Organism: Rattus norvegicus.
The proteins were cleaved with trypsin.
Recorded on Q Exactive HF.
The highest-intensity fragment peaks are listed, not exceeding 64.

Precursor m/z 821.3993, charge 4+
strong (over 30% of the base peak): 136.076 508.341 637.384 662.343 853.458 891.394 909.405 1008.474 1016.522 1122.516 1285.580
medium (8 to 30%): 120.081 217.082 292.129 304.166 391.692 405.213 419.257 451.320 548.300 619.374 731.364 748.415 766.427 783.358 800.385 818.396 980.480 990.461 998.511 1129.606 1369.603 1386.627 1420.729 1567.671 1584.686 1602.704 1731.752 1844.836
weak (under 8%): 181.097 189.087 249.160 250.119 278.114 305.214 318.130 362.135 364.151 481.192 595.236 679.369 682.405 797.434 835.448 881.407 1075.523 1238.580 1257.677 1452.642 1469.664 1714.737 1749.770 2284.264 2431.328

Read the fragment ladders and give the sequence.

The precursor, m/z 821.3993 with charge state 4+, has neutral mass 3281.568 Da.

The y series is read from the C-terminus and starts from water plus a proton (19.018):
y1 451.320: +432.302 = K(+304.21)
y2 508.341: +57.021 = G
y3 637.384: +129.043 = E
y4 766.427: +129.043 = E
y5 853.458: +87.031 = S
y6 1016.522: +163.064 = Y
y7 1129.606: +113.084 = L/I
y9 1420.729: +291.123 = a gap, perhaps Q + Y
Delta (MH+ - last y): 1861.85 = a gap of unknown composition

For the b series, read from the N-terminus and start from a proton (1.007):
b1 419.257: +418.250 = N with the terminal +304.21
b2 548.300: +129.043 = E
b3 662.343: +114.043 = N
b5 909.405: +247.062 = a gap, perhaps C(+57.02) + S
b6 1008.474: +99.069 = V
b7 1122.516: +114.042 = N
b8 1285.580: +163.064 = Y
b9 1386.627: +101.047 = T
b11 1602.704: +216.077 = a gap, perhaps D + T, or E + S
b12 1749.770: +147.066 = F

Given the precursor mass, the b ion at 1749.770 and the y ion at 1420.729 break bonds that are 113.08 apart: L/I

Reading, N- to C-terminus: [TMTpro]-NEN<gap 247.062>VNYT<gap 216.077>FL<gap 291.123>LYSEEGK[TMTpro] (unresolved stretches are given as masses). Read L as L or I.

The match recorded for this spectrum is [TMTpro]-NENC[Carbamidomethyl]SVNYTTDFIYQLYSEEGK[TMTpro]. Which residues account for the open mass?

- C[Carbamidomethyl]S: calculated 247.063, observed 247.062
- TD: calculated 216.075, observed 216.077
- YQ: calculated 291.122, observed 291.123
Peptide mass: 3281.568 Da (calculated).

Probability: 99%
Fragment ions: 508.34 -> y2, 136.08 -> imm. Y, 853.46 -> y5, 1285.58 -> b8, 1008.47 -> b6, 637.38 -> y3, 909.41 -> b5, 1122.52 -> b7, 662.34 -> b3, 1016.52 -> y6, 891.39 -> b5-H2O, 766.43 -> y4, 990.46 -> b6-H2O, 548.30 -> b2, 451.32 -> y1, 1731.75 -> b12-H2O, 292.13 -> YQ internal, 1129.61 -> y7, 1386.63 -> b9, 120.08 -> imm. F, 1584.69 -> b11-H2O, 419.26 -> b1, 619.37 -> y3-H2O, 980.48 -> a6, 1369.60 -> b9-NH3, 405.21 -> IYQ internal, 217.08 -> TD internal, 1420.73 -> y9, 1602.70 -> b11, 1844.84 -> b13-H2O, 998.51 -> y6-H2O, 748.42 -> y4-H2O, 278.11 -> NY internal, 364.15 -> TDF internal, 1469.66 -> b10-H2O, 250.12 -> NY-CO internal, 305.21 -> tag ion, 835.45 -> y5-H2O, 318.13 -> TTD internal, 189.09 -> TD-CO internal, 1749.77 -> b12, 481.19 -> YTTD internal, 881.41 -> a5